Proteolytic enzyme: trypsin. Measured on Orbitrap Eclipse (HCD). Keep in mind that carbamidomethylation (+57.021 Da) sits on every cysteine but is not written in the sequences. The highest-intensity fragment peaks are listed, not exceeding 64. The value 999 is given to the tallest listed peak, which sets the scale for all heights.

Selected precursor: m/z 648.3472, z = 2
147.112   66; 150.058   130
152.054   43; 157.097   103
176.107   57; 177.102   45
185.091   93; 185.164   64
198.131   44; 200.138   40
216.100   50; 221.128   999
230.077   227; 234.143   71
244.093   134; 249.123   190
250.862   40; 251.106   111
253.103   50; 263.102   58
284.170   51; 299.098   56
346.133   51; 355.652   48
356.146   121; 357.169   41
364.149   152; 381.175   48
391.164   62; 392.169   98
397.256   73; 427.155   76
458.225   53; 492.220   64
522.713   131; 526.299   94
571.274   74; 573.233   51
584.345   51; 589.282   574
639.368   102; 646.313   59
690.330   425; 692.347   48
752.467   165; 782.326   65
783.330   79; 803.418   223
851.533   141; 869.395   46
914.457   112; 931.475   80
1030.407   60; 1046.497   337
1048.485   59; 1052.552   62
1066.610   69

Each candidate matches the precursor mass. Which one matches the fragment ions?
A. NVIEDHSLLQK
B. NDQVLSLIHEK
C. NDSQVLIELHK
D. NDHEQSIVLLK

C, i.e. NDSQVLIELHK. Matching b and y ions: 2 for A, 4 for B, 8 for C and 3 for D.

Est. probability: 0.99
Assigned peaks:
- y1, 147.112
- b2, 230.077
- y2, 284.170
- b3-H2O, 299.098
- y3, 397.256
- b4-H2O, 427.155
- y4, 526.299
- y6, 752.467
- y7, 851.533
- y9, 1066.610
Probable co-eluting peptide: TFDQLTPEESK/2 at m/z 647.81, with y2 234.143, b2 249.123, b3 364.149, y5 589.282, y6 690.330, y7 803.418, y8 931.475, y9 1046.497